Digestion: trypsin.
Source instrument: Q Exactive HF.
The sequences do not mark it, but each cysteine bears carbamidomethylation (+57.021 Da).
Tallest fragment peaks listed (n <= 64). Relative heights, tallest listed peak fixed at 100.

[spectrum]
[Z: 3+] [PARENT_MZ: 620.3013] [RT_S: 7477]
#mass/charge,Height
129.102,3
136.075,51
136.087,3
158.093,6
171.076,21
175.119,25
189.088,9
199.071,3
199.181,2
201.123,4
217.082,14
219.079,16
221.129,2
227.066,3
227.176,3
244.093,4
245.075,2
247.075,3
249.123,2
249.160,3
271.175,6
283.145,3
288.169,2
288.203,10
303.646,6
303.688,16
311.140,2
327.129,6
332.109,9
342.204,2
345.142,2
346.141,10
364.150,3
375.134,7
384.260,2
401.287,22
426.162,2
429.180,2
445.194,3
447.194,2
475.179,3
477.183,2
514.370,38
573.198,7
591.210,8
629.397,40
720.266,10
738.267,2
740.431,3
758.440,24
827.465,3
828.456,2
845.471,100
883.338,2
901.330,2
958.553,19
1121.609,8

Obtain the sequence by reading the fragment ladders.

A neutral mass of 1857.882 Da follows from the precursor at m/z 620.3013 with charge 3+.

y series | from C-terminus | start H2O + H+ (19.018):
y1 175.119: +156.101 = R
y2 288.203: +113.084 = L/I
y3 401.287: +113.084 = L/I
y4 514.370: +113.083 = L/I
y5 629.397: +115.027 = D
y6 758.440: +129.043 = E
y7 845.471: +87.031 = S
y8 958.553: +113.082 = L/I
y9 1121.609: +163.056 = Y
Between the last y ion and the whole peptide (MH+): 737.28 = residues not identified by this step

The b series goes from the N-terminus, and its starting value is a proton (1.007):
b2 247.075: +246.068 = a gap that fits D + M (order open)
b3 375.134: +128.059 = Q
b5 591.210: +216.076 = a gap that fits D + T, or E + S (order open)
b6 738.267: +147.057 = F
b7 901.330: +163.063 = Y

Combined: <gap 246.068>Q<gap 216.076>FYLSEDLLLR. These steps give only the mass of each gap. Read L as L or I.

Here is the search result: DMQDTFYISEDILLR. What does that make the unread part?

- DM: calculated 246.067, observed 246.068
- DT: calculated 216.075, observed 216.076
Whole peptide: calculated 1857.882 Da, measured 1857.882.

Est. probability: 99%
Peak identities:
136.075,imm Y
158.093,y1-NH3
175.119,y1
189.088,internal DT-CO
199.071,internal DT-H2O
199.181,internal IL-CO
201.123,internal IS
217.082,internal DT
219.079,a2
221.129,internal TF-CO
227.066,internal ED-H2O
227.176,internal IL
244.093,internal QD
245.075,internal ED
247.075,b2
249.123,internal TF
271.175,y2-NH3
283.145,internal FY-CO
288.203,y2
311.140,internal FY
327.129,internal QDT-H2O
332.109,internal SED
342.204,internal DIL
345.142,internal QDT
346.141,internal DTF-H2O
364.150,internal DTF
375.134,b3
384.260,y3-NH3
401.287,y3
445.194,internal ISED
514.370,y4
573.198,b5-H2O
591.210,b5
629.397,y5
720.266,b6-H2O
738.267,b6
740.431,y6-H2O
758.440,y6
827.465,y7-H2O
845.471,y7
883.338,b7-H2O
901.330,b7
958.553,y8
1121.609,y9